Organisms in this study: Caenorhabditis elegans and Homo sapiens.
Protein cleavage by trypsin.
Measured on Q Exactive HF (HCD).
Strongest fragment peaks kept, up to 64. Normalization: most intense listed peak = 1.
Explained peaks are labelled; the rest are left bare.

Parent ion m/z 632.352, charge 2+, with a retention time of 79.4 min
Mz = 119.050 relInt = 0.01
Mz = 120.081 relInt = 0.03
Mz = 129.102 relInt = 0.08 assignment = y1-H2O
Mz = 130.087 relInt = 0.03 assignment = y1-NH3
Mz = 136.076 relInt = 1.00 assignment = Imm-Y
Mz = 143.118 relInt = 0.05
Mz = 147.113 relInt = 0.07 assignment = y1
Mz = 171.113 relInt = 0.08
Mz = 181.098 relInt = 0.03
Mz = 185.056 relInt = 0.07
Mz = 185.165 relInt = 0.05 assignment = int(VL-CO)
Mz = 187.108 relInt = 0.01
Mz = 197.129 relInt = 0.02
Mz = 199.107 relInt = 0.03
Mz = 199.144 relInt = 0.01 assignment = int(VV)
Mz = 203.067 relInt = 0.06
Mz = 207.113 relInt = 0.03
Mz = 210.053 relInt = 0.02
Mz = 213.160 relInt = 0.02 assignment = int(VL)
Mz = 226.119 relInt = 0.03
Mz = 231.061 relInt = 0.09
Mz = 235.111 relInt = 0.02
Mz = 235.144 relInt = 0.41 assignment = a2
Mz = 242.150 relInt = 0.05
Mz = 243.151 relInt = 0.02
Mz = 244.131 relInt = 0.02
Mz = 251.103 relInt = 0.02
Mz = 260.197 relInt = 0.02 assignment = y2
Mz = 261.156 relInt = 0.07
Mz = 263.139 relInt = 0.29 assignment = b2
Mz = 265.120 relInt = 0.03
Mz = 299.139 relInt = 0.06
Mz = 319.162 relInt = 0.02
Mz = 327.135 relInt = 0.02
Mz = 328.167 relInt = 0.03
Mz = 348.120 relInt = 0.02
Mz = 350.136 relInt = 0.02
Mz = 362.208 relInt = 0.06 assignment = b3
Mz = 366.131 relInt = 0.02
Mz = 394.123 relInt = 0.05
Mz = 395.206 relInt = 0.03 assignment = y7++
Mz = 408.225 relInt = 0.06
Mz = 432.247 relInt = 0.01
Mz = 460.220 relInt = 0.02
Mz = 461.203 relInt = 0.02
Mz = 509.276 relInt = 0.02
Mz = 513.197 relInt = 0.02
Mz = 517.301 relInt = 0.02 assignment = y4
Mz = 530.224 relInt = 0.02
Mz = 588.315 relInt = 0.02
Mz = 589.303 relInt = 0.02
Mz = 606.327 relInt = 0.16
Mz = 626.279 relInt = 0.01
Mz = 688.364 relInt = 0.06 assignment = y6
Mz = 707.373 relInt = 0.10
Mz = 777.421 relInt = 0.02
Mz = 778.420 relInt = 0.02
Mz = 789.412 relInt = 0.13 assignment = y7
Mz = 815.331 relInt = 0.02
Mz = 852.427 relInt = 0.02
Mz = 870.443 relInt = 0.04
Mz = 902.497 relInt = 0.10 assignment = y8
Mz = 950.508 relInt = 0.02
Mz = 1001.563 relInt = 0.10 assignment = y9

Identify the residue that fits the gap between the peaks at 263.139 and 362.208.
The separation is 99.069, consistent with valine (V) at residue mass 99.068.

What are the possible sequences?
YVVLTGNQELK (almost certain, 99%)

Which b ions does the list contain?
b2 and b3.

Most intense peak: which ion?
The peak at m/z 136.076 belongs to Imm-Y, i.e. the immonium ion of tyrosine.

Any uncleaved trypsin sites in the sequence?
No site was missed.

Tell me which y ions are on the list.
y1, y2, y4, y6, y7, y8 and y9.